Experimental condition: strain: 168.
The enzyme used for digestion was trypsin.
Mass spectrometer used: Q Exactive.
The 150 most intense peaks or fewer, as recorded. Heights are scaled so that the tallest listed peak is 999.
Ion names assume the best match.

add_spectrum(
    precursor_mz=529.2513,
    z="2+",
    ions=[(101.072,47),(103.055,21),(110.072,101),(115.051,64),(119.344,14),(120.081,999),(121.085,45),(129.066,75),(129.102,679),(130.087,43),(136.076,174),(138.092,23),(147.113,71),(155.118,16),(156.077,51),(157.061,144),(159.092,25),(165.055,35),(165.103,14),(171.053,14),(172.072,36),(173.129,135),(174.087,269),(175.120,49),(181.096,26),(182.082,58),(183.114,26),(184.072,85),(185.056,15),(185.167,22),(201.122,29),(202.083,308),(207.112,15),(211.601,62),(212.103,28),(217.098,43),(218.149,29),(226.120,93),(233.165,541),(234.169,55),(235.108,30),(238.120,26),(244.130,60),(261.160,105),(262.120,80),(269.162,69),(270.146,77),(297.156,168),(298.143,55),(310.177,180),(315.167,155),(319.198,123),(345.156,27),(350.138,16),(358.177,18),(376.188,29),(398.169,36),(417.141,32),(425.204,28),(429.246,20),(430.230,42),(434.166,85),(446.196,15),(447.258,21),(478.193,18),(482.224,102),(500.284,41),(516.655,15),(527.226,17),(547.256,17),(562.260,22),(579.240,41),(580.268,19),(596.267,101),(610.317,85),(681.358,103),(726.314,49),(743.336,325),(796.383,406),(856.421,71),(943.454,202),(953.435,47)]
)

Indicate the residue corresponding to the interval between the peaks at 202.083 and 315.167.
The step is 113.084; leucine or isoleucine (L/I) has residue mass 113.084 and matches it.

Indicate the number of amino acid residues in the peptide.
9 residues long.

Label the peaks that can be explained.
182.082 -> y(1) +Y, 310.177 -> y(2) +K, 425.204 -> y(3) +D, 482.224 -> y(4) +G, 596.267 -> y(5) +N, 743.336 -> y(6) +F, 856.421 -> y(7) +I, 943.454 -> y(8) +S, 202.083 -> b(2) +NS, 315.167 -> b(3) +I, 579.240 -> y(5)-NH3, 726.314 -> y(6)-NH3, 184.072 -> b(2)-H2O, 185.056 -> b(2)-NH3, 297.156 -> b(3)-H2O, 298.143 -> b(3)-NH3, 174.087 -> a(2), 172.072 -> internal NG, 173.129 -> internal SI-CO, 183.114 -> internal SI-H2O, 201.122 -> internal SI, 233.165 -> internal IF-CO, 244.130 -> internal DK, 261.160 -> internal IF, 262.120 -> internal FN, 434.166 -> internal FNGD, 120.081 -> imm. F, 136.076 -> imm. Y, 121.085 -> imm. F 13C, 234.169 -> internal IF-CO 13C

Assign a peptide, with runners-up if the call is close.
{"NSIFNGDKY": 0.99}

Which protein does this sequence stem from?
GMP reductase (guaC, O05269), residues 318 to 326.

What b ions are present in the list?
b2 and b3.

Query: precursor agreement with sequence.
The calculated m/z equals 529.2511; accordingly, the error equals +0.4 ppm.